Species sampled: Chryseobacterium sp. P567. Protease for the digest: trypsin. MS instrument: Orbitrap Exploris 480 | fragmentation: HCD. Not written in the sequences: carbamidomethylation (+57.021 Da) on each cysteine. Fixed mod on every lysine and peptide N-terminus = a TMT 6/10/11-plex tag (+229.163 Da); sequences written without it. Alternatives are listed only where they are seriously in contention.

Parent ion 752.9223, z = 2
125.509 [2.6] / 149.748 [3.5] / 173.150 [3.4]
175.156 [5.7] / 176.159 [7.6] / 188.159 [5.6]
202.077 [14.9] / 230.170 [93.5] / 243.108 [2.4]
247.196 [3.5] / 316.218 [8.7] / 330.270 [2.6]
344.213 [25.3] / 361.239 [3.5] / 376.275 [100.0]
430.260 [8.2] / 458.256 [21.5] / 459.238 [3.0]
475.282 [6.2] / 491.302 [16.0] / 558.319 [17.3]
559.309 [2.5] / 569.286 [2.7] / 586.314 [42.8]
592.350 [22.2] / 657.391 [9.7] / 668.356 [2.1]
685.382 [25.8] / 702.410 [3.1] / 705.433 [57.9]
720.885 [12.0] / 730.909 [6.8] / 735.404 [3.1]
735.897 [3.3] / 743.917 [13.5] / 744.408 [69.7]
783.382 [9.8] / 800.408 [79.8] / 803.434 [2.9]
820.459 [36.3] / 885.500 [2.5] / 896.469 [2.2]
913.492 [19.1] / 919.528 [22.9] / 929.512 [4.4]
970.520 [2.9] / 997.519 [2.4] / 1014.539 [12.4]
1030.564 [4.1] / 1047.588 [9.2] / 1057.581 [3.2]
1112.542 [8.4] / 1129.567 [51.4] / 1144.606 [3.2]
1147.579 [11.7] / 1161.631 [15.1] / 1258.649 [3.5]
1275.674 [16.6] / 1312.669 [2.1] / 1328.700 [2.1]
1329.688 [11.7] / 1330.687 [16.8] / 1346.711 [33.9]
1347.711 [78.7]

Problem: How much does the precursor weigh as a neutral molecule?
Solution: Result 1503.830 Da; calc: (m/z − 1.00728) × 2.

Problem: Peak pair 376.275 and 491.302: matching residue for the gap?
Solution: Taking the difference yields 115.027, in agreement with aspartate (D), residue mass 115.027.

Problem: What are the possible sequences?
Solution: NNQVDLTDK [very high, 99%]

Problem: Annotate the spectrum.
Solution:
  230.170 whole tag
  243.108 int NQ
  316.218 a1
  344.213 b1
  376.275 y1
  430.260 a2
  458.256 b2
  491.302 y2
  558.319 a3
  569.286 b3-NH3
  586.314 b3
  592.350 y3
  657.391 a4
  668.356 b4-NH3
  685.382 b4
  705.433 y4
  743.917 prec-H2O 2+
  744.408 prec-NH3 2+
  783.382 b5-NH3
  800.408 b5
  803.434 y5-NH3
  820.459 y5
  885.500 a6
  896.469 b6-NH3
  913.492 b6
  919.528 y6
  997.519 b7-NH3
  1014.539 b7
  1030.564 y7-NH3
  1047.588 y7
  1112.542 b8-NH3
  1129.567 b8
  1144.606 y8-NH3
  1161.631 y8

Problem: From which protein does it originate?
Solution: Protein translocase subunit SecA (secA, A0A0N0ZUG3, Chryseobacterium indologenes), residues 426 to 434 (other genes whose proteins hold it: 1).

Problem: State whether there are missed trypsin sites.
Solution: No site was missed.

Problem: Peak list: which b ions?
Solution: b1, b2, b3, b4, b5, b6, b7 and b8.